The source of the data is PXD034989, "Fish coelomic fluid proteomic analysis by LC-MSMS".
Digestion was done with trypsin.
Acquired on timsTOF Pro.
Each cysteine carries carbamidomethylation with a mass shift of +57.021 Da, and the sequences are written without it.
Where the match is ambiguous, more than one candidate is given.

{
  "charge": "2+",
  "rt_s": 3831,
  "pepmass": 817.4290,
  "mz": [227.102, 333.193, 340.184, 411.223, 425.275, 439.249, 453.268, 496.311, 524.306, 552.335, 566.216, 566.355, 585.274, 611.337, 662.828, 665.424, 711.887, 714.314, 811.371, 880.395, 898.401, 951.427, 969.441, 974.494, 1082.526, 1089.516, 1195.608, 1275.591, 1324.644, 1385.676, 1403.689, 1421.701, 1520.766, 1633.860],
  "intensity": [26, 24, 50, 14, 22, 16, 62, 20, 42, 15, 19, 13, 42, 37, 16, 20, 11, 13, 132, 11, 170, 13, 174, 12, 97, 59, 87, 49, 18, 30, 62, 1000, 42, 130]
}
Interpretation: LVPELLASPEHDWK 99%
Chemical formula: C76H116N18O22
Cleavages seen: 11 of 13
Observed mass: 1632.843 Da
Stretches of unproven order: H11-D12, W13-K14
Interpreted peaks: 333.193 y(2), 585.274 y(4), 714.314 y(5), 811.371 y(6), 898.401 y(7), 969.441 y(8), 1082.526 y(9), 1195.608 y(10), 1324.644 y(11), 662.828 y(11)++, 1421.701 y(12), 1520.766 y(13), 439.249 b(4), 552.335 b(5), 665.424 b(6), 880.395 y(7)-H2O, 951.427 y(8)-H2O, 1403.689 y(12)-H2O, 1633.860 parent, 227.102 internal PE, 340.184 internal PEL, 453.268 internal PELL, 524.306 internal PELLA, 611.337 internal PELLAS